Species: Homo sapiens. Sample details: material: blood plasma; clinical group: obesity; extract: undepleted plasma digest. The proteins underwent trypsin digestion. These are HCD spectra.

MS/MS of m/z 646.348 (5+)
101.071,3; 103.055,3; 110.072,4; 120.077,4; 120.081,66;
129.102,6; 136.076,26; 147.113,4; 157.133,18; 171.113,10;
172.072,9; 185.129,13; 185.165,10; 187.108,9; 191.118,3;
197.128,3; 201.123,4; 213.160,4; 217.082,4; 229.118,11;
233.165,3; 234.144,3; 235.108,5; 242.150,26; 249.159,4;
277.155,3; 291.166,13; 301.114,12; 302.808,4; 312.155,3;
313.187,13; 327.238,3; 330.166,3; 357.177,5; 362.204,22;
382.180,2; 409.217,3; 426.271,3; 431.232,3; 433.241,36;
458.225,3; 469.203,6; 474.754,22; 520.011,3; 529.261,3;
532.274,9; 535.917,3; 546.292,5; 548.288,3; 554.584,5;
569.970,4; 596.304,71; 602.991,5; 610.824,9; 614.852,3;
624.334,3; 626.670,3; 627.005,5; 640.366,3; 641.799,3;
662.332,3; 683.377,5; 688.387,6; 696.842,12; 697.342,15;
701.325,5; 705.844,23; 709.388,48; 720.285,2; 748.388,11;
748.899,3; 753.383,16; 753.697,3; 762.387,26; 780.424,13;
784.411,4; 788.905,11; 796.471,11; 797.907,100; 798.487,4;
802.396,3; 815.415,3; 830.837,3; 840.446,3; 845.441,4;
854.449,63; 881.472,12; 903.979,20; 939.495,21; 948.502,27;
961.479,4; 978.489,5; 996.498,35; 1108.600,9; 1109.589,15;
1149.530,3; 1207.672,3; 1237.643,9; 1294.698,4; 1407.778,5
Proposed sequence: NGESVKLHLETDSLALVALGALDTALYAAGSK (99%)
Modifications: none; Explained intensity: 75%; Backbone bonds with an ion: 22 of 31; Order not shown by the fragments: N1-G2, S4-D12
Peaks accounted for:
110.072: imm(H)
129.102: y1-H2O
136.076: imm(Y)
147.113: y1
157.133: internal-LA-CO
171.113: internal-VA
172.072: b2
185.129: internal-LA
185.165: internal-LV-CO
187.108: internal-SV
201.123: internal-SL
213.160: internal-LV
217.082: internal-ES
229.118: internal-LD
234.144: y2
235.108: internal-YA
242.150: internal-ALG
249.159: internal-LY-CO
277.155: internal-LY
291.166: y3
301.114: b3
312.155: internal-LDT-H2O
313.187: internal-ALGA
330.166: internal-LDT
357.177: internal-GALD
362.204: y4
433.241: y5
469.203: b5-H2O
532.274: b15+++
546.292: y11-H2O++
569.970: b16+++
596.304: y6
602.991: b17+++
626.670: b18+++
627.005: b18+++ 13C
662.332: b12++
683.377: b20+++
696.842: b13-H2O++
697.342: b13-H2O++ 13C
705.844: b13++
709.388: y7
753.383: b14-H2O++
762.387: b14++
780.424: y8
788.905: b15-H2O++
797.907: b15++
840.446: b25+++
845.441: b16-H2O++
854.449: b16++
881.472: y9
903.979: b17++
939.495: b18++
978.489: y10-H2O
996.498: y10
1109.589: y11
1237.643: y13